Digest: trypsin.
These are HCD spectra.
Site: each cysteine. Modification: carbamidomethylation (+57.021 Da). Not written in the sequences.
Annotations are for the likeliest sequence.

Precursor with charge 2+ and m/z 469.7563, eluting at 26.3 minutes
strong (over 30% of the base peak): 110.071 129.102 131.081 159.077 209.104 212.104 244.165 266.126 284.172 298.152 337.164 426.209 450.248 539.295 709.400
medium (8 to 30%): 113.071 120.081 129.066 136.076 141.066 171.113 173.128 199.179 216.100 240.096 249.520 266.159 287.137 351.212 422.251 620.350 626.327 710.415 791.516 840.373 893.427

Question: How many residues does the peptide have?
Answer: Number of residues: 9.

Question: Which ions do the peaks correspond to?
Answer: 110.071 (imm H) | 244.165 (y2) | 266.126 (b2) | 337.164 (b3) | 129.102 (y1-18) | 450.248 (b4) | 422.251 (a4)

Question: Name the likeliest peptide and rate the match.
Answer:
1. HQALSGTPK, fairly confident, 95%